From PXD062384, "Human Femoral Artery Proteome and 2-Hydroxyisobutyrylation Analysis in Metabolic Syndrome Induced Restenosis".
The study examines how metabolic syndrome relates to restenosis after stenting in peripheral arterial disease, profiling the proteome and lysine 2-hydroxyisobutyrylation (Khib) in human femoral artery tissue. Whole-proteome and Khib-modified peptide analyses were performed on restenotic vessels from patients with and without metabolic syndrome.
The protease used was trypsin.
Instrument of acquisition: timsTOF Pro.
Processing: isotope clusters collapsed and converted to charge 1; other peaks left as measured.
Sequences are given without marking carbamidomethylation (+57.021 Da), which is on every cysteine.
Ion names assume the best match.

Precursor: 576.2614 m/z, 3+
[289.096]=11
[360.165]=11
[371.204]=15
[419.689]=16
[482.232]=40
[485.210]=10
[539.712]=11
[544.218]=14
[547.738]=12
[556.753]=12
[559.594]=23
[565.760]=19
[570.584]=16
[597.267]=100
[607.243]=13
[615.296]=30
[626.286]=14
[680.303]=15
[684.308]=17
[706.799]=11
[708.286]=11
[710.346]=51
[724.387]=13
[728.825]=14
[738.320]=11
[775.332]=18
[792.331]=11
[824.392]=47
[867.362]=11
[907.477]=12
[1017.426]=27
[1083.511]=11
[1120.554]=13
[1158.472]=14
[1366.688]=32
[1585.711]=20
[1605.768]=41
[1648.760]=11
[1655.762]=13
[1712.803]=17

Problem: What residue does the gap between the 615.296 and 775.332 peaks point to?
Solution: The observed gap, 160.036, agrees with the residue mass of cysteine (C) with carbamidomethylation, 160.031.

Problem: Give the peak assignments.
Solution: 482.232 (y4), 597.267 (y5 +D), 710.346 (y6 +L), 824.392 (y7 +N), 556.753 (y9²⁺ +CQ), 684.308 (y12²⁺ +PGT), 360.165 (b3 +KCA), 615.296 (b6 +PGT), 775.332 (b7 +C), 1017.426 (b9 +QN), 565.760 (b10²⁺ +L), 547.738 (y9-H2O²⁺), 570.584 (parent-NH3³⁺), 289.096 (int. CQ), 544.218 (int. PGTCQ)

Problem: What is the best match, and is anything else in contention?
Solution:
  KCAPGTCQNLDGSYR (confidence 99%)

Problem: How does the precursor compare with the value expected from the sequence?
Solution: The calculated value is m/z 576.2594, and the resulting error is +3.5 ppm.